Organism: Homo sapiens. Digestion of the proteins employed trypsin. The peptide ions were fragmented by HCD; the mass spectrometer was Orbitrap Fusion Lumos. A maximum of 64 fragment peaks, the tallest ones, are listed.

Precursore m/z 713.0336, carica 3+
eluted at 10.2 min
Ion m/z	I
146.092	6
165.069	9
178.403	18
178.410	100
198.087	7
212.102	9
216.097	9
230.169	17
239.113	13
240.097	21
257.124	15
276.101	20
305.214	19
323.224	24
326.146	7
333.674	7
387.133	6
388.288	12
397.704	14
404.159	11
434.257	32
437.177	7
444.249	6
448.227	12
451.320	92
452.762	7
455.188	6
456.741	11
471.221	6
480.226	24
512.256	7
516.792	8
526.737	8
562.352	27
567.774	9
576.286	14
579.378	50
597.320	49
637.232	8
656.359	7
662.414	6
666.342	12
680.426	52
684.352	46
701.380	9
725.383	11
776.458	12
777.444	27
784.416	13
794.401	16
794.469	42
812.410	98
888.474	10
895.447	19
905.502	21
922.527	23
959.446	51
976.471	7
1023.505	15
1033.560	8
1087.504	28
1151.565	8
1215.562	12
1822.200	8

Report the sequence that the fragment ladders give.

The precursor, m/z 713.0336 with charge state 3+, has neutral mass 2136.079 Da.

Here is the y series, read from the C-terminus and starting from water plus a proton (19.018):
y1 451.320: +432.302 = K(+304.21)
y2 579.378: +128.058 = Q
y3 680.426: +101.048 = T
y4 794.469: +114.043 = N
y5 922.527: +128.058 = Q
What remains between the final y ion and the whole peptide (MH+)? 1214.56 = a gap, not read here

From the N-terminus, the b series, with one proton (1.007) as its origin:
b1 434.257: +433.250 = E with the terminal +304.21
b2 597.320: +163.063 = Y
b3 684.352: +87.032 = S
b4 812.410: +128.058 = Q
b5 959.446: +147.036 = M(+15.99)
b6 1087.504: +128.058 = Q
b7 1215.562: +128.058 = Q

[+304.2071]-EYSQM[+15.9949]QQQNTQK[+304.2071], calculated mass 2136.077 Da, is the peptide that was matched.

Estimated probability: 0.99
Identified fragments: 198.09: internal SQ-H2O | 216.10: internal SQ | 257.12: internal QQ | 276.10: internal QM[+15.9949] | 305.21: whole tag | 404.16: internal QM[+15.9949]Q | 434.26: b(1) | 451.32: y(1) | 452.76: y(5)-H2O(2+) | 516.79: y(6)-H2O(2+) | 562.35: y(2)-NH3 | 579.38: y(2) | 597.32: b(2) | 656.36: a(3) | 662.41: y(3)-H2O | 666.34: b(3)-H2O | 680.43: y(3) | 684.35: b(3) | 776.46: y(4)-H2O | 777.44: y(4)-NH3 | 784.42: a(4) | 794.40: b(4)-H2O | 794.47: y(4) | 812.41: b(4) | 895.45: b(5)-CH4SO | 905.50: y(5)-NH3 | 922.53: y(5) | 959.45: b(5) | 1023.51: b(6)-CH4SO | 1033.56: y(6)-NH3 | 1087.50: b(6) | 1151.57: b(7)-CH4SO | 1215.56: b(7)